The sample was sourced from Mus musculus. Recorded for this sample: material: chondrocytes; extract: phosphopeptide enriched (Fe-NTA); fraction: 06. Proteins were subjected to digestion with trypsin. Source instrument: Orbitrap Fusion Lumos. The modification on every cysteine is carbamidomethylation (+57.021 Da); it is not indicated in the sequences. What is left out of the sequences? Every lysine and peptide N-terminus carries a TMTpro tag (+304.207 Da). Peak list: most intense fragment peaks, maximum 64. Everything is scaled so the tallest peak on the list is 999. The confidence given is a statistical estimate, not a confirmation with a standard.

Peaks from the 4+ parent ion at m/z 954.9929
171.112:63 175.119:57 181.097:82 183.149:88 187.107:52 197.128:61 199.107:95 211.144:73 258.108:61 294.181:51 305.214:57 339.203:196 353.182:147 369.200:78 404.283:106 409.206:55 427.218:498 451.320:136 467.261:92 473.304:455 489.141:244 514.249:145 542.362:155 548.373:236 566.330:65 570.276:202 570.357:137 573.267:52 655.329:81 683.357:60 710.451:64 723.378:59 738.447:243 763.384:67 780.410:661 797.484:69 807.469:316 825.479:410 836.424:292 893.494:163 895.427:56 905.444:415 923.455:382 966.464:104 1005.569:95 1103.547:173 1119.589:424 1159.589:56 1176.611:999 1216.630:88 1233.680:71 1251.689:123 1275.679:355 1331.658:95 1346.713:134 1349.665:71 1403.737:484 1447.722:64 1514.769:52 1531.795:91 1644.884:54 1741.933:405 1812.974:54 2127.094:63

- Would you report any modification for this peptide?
  Yes, it bears phosphorylation on S2.

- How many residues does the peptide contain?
  36 amino acid residues.

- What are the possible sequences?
  1. VS[Phospho]PPASPTLDVELGAGEAPLQGAVGPELPLGGSHGR, 0.99

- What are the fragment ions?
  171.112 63 int LG
175.119 57 y1
181.097 82 int PT-H2O
183.149 88 int PL-CO
187.107 52 n/a
197.128 61 n/a
199.107 95 int PT
211.144 73 int PL
258.108 61 int AGE
294.181 51 n/a
305.214 57 cleaved tag
339.203 196 int PLQ
353.182 147 int PPAS
369.200 78 y3
404.283 106 b1
409.206 55 n/a
427.218 498 int PTLD
451.320 136 n/a
467.261 92 int PLQGA
473.304 455 b2-H3PO4
489.141 244 n/a
514.249 145 n/a
542.362 155 n/a
548.373 236 n/a
566.330 65 int PLQGAV
570.276 202 y6
570.357 137 b3-H3PO4
573.267 52 n/a
655.329 81 int PTLDVE
683.357 60 y7
710.451 64 n/a
723.378 59 n/a
738.447 243 b5-H3PO4
763.384 67 y8-NH3
780.410 661 y8
797.484 69 n/a
807.469 316 n/a
825.479 410 b6-H3PO4
836.424 292 b5
893.494 163 y9
895.427 56 n/a
905.444 415 b6-H2O
923.455 382 b6
966.464 104 n/a
1005.569 95 n/a
1103.547 173 b8-H2O
1119.589 424 y11
1159.589 56 y12-NH3
1176.611 999 y12
1216.630 88 b9-H2O
1233.680 71 n/a
1251.689 123 b10-H3PO4
1275.679 355 y13
1331.658 95 b10-H2O
1346.713 134 y14
1349.665 71 b10
1403.737 484 y15
1447.722 64 n/a
1514.769 52 y16-NH3
1531.795 91 y16
1644.884 54 y17
1741.933 405 y18
1812.974 54 y19
2127.094 63 y23